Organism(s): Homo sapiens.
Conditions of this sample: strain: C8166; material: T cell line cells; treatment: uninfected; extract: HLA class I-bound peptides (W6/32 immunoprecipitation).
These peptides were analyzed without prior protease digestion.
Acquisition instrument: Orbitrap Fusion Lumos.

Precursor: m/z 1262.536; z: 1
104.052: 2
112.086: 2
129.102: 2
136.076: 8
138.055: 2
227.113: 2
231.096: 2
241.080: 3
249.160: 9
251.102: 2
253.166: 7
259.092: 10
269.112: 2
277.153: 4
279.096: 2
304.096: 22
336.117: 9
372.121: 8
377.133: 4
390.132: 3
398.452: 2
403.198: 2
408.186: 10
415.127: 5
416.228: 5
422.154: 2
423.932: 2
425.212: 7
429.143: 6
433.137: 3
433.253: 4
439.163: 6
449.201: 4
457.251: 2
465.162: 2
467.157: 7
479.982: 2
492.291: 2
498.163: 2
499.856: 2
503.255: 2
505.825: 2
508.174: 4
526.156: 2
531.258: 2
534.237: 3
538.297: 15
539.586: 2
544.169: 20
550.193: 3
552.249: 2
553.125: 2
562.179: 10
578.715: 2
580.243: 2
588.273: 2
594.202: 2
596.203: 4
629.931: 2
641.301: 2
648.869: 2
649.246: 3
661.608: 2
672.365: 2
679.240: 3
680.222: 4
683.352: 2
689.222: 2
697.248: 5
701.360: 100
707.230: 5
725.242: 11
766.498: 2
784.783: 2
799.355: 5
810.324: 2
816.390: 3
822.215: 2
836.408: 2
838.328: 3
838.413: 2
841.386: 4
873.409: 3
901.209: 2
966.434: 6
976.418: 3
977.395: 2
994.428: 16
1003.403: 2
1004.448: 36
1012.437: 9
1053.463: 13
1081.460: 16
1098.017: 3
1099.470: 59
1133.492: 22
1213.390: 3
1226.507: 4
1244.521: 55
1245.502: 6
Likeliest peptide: EEMGDYIRSY, 99%
Modified residues: none
Molecular formula: C54H79N13O20S
Calculated mass: 1261.5285 Da
Intensity explained: 66%
Backbone bonds with an ion: 9 of 9
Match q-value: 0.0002
Taxon: Homo sapiens
What each peak is:
269.11  y2
425.21  y3
538.30  y4
701.36  y5
816.39  y6
873.41  y7
1004.45  y8
1133.49  y9
259.09  b2
390.13  b3
562.18  b5
725.24  b6
838.33  b7
994.43  b8
1081.46  b9
251.10  y2-H2O
683.35  y5-H2O
799.36  y6-NH3
544.17  b5-H2O
707.23  b6-H2O
976.42  b8-H2O
977.40  b8-NH3
231.10  a2
697.25  a6
966.43  a8
1053.46  a9
1244.52  parent-H2O
1245.50  parent-NH3
249.16  internal YI-CO
277.15  internal YI
279.10  internal DY
304.10  internal MGD
336.12  internal GDY
433.14  internal EMGD
433.25  internal YIR
449.20  internal GDYI
467.16  internal MGDY
104.05  Imm-M
112.09  Imm-R-NH3
136.08  Imm-Y